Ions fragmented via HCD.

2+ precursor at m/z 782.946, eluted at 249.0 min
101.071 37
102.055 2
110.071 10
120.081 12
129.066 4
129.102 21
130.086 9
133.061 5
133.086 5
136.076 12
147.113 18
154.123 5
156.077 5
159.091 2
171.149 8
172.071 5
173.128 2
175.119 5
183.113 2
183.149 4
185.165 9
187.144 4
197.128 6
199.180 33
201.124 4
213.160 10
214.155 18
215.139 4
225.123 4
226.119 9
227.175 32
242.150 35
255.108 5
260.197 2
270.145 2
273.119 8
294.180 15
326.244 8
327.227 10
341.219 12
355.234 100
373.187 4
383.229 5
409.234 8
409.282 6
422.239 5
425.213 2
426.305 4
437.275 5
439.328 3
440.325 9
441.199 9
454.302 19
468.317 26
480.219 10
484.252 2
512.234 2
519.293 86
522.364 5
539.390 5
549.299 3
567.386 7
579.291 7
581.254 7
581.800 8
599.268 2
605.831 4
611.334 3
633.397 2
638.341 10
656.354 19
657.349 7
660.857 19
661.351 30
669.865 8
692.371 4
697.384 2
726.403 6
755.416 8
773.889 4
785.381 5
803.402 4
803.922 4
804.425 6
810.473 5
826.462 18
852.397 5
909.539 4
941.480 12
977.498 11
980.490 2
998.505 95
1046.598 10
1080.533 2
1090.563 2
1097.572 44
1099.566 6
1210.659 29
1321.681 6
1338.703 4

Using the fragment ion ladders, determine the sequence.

The precursor sits at m/z 782.946 with charge 2+, so the neutral mass is 1563.877 Da.

y series read C-terminus first; origin at water plus a proton (19.018):
y1 147.113: +128.095 = K
y2 294.180: +147.067 = F
y3 422.239: +128.059 = Q
y4 519.293: +97.054 = P
y5 656.354: +137.061 = H
y6 755.416: +99.062 = V
y7 826.462: +71.046 = A
y8 941.480: +115.018 = D
y9 998.505: +57.025 = G
y10 1097.572: +99.067 = V
y11 1210.659: +113.087 = L/I
y12 1338.703: +128.044 = Q
Subtract the last y ion from the whole peptide (MH+): 226.18 = a mass that would fit L/I + L/I

b series, N-terminal end first, starting from the mass of a proton (1.007):
b2 227.175: +226.168 = a mass that would fit L/I + L/I
b3 355.234: +128.059 = Q
b4 468.317: +113.083 = L/I
b5 567.386: +99.069 = V
b? 810.473: +243.087 = a gap (could be D + Q, or E + N, or G + W, in either order)
b? 909.539: +99.066 = V
b? 1046.598: +137.059 = H

Combined: <gap 226.168>QLVGDAVHPQFK. These steps give only the mass of each gap. L stands for leucine or isoleucine, which have the same mass.

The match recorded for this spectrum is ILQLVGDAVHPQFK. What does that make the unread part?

- IL: calculated 226.168, observed 226.168
Its calculated mass is 1563.877 Da, and the precursor gives 1563.877.

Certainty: 0.99
Fragment ions:
ion	m/z
immonium Q	101.071
immonium H	110.071
immonium F	120.081
y1-H2O	129.102
y1-NH3	130.086
y1	147.113
int LV-CO	185.165
a2	199.180
int LV	213.160
int LQ-CO	214.155
int PQ	226.119
b2	227.175
int LQ	242.150
y2	294.180
int QLV	341.219
b3	355.234
int PQF	373.187
y3	422.239
a4	440.325
int LQLV	454.302
b4	468.317
y4	519.293
a5	539.390
b5	567.386
y11(2+)	605.831
y5	656.354
y12-H2O(2+)	660.857
y12-NH3(2+)	661.351
y12(2+)	669.865
y13(2+)	726.403
y6	755.416
b8	810.473
y7	826.462
b9	909.539
y8	941.480
y9-H2O	980.490
y9	998.505
b10	1046.598
y10	1097.572
y11	1210.659
y12-NH3	1321.681
y12	1338.703